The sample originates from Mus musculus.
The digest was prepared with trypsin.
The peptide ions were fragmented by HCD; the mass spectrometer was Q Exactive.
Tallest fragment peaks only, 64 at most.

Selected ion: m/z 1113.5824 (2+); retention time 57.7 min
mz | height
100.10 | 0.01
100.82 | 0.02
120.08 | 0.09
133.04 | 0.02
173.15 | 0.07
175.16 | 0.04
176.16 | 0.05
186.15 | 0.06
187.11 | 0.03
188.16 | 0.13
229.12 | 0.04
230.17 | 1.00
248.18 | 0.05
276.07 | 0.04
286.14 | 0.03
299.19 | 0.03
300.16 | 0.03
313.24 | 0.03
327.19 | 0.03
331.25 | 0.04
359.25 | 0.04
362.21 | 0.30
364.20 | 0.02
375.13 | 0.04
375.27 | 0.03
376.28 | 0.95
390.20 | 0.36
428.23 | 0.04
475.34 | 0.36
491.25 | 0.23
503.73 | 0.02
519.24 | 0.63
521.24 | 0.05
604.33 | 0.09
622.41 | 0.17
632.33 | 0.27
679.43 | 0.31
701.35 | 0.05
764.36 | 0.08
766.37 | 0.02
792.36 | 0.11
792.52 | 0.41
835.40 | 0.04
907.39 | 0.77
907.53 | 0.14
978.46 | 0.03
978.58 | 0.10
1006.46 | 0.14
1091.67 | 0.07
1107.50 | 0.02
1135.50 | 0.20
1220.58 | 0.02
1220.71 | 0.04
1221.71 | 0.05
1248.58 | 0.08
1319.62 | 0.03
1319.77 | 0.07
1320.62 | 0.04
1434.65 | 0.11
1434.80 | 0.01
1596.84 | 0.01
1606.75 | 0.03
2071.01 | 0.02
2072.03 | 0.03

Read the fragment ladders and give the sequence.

The precursor at m/z 1113.5824, charge 2+, has a neutral mass of 2225.150 Da.

y series, C-terminal residue first, counted from water plus a proton (19.018):
y1 376.28: +357.26 = K(+229.16)
y2 475.34: +99.06 = V
y3 622.41: +147.07 = F
y4 679.43: +57.02 = G
y5 792.52: +113.09 = L/I
y? 978.58: +186.06 = perhaps W, or A + D, or E + G (order unknown)
y? 1091.67: +113.09 = L/I
y? 1220.71: +129.04 = E
y? 1319.77: +99.06 = V
y? 1434.80: +115.03 = D
Delta (MH+ - last y): 791.36 = residues left unassigned

b series | from N-terminus | start H+ (1.007):
b1 390.20: +389.19 = C(+57.02) with the terminal +229.16
b2 519.24: +129.04 = E
b3 632.33: +113.09 = L/I
b4 792.36: +160.03 = C(+57.02)
b5 907.39: +115.03 = D
b6 1006.46: +99.07 = V
b7 1135.50: +129.04 = E
b8 1248.58: +113.08 = L/I
b9 1319.62: +71.04 = A
b10 1434.65: +115.03 = D

Peptide match (+229.16)-C(+57.02)ELC(+57.02)DVELADLGFVK(+229.16); calc. mass 2225.148 Da. The ladders do not distinguish L from I.

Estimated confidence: high
Matched peaks: 376.28 (y1), 475.34 (y2), 622.41 (y3), 679.43 (y4), 792.52 (y5), 978.58 (y7), 1091.67 (y8), 1220.71 (y9), 1319.77 (y10), 1434.80 (y11), 390.20 (b1), 519.24 (b2), 632.33 (b3), 792.36 (b4), 907.39 (b5), 1006.46 (b6), 1135.50 (b7), 1248.58 (b8), 1319.62 (b9), 1434.65 (b10), 359.25 (y1-17), 362.21 (a1), 491.25 (a2), 604.33 (a3), 764.36 (a4), 978.46 (a6), 1107.50 (a7), 1220.58 (a8), 229.12 (int VE), 276.07 (int C(+57.02)D), 286.14 (int DLG), 300.16 (int LAD), 375.13 (int C(+57.02)DV), 120.08 (immonium F), 133.04 (immonium C(cam)), 230.17 (whole tag), 1221.71 (y9 13C), 1320.62 (b9 13C)